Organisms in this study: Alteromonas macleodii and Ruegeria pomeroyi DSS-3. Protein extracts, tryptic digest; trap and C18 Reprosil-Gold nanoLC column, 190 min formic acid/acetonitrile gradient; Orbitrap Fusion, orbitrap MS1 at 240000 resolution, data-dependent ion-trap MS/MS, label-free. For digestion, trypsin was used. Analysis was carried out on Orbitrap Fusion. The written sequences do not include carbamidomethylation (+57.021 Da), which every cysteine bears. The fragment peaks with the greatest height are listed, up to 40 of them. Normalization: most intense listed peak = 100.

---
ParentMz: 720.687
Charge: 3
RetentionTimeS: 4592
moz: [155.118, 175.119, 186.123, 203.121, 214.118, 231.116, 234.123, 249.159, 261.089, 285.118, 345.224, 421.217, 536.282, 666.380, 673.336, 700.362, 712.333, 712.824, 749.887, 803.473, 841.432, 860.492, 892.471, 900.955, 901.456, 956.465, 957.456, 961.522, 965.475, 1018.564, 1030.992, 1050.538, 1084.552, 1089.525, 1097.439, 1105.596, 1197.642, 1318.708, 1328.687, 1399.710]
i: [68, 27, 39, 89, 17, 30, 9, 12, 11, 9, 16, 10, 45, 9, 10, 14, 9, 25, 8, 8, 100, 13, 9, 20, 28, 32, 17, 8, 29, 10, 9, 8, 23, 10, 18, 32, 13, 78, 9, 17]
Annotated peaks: y1 = 175.119, a2 = 203.121, b2 = 231.116, ME internal = 261.089, y7++ = 421.217, y4 = 536.282, y5 = 673.336, y12++ = 700.362, y13++ = 749.887, y7 = 841.432, y17++ = 900.955, y17++ isotope = 901.456, y8 = 956.465, y18++ = 965.475, y19++ = 1030.992, y9 = 1084.552, y10 = 1197.642, y11 = 1328.687, y12 = 1399.710
Call: VMESGSAVAMLKDPAHPYTR, probability 99%
Modifications: none; Molecular formula: C93H150N26O29S2; Calculated mass: 2159.0503 Da; Intensity explained: 55%; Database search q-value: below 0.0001; Protein's organism: Ruegeria pomeroyi